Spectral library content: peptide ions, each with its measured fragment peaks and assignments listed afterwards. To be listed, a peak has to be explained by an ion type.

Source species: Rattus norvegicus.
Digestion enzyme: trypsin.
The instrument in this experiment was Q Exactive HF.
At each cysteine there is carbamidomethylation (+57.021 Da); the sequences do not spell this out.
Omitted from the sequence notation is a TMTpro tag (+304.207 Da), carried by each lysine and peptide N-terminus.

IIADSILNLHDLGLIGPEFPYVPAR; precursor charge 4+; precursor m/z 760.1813
110.071	6	H immonium
120.081	20	F immonium
136.076	2	Y immonium
155.081	9	int. GP
175.119	4	y1
199.108	5	int. PE-CO
227.103	11	int. PE
233.128	5	int. PY-CO
253.093	2	int. HD
261.124	6	int. PY
284.124	11	int. GPE
326.182	6	y3-NH3
343.209	13	y3
360.192	2	int. PYV
374.171	3	int. PEF
418.298	5	b1
423.198	3	int. HDLG
442.277	7	y4
531.382	3	b2
605.341	15	y5
702.393	100	y6
717.447	7	b4
786.468	3	b5-H2O
804.479	7	b5
849.460	24	y7
899.551	5	b6-H2O
917.562	10	b6
960.494	3	y8-H2O
978.503	7	y8
1030.647	10	b7
1075.556	12	y9
1132.578	11	y10
1144.689	11	b8
1257.774	15	b9
1366.838	2	a10
1394.832	12	b10
1492.836	3	b11-NH3
1509.859	45	b11
1594.947	6	a12
1622.943	26	b12
1661.947	7	b13-H2O
1679.964	99	b13
1765.053	20	a14
1775.031	4	b14-H2O
1793.048	47	b14
1878.136	4	a15
1906.132	14	b15
1963.154	13	b16
2189.250	5	b18
How sure: 0.99

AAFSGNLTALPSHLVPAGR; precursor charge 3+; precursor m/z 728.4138
110.071	9	H immonium
120.081	4	F immonium
172.072	2	int. GN
175.119	2	y1
197.128	2	int. VP
251.150	2	int. HL
259.104	3	int. SGN
304.141	2	int. PSH-H2O
305.214	2	intact tag
322.151	3	int. PSH
376.252	4	b1
383.204	3	y4-NH3
400.230	19	y4
435.235	5	int. LPSH
447.289	8	b2
499.299	11	y5
594.357	16	b3
612.383	13	y6
663.379	4	b4-H2O
681.389	13	b4
720.401	6	b5-H2O
738.411	14	b5
749.442	13	y7
824.459	4	a6
834.444	3	b6-H2O
836.474	11	y8
852.453	45	b6
915.516	4	y9-H2O
916.503	2	y9-NH3
933.526	100	y9
937.544	2	a7
965.538	14	b7
1046.611	13	y10
1049.561	5	b8-NH3
1066.589	19	b8
1117.649	14	y11
1119.613	3	b9-H2O
1137.623	10	b9
1218.697	12	y12
1250.708	6	b10
1331.781	2	y13
1553.840	2	b13-H2O
1571.850	2	b13
1589.876	2	y16
How sure: 0.99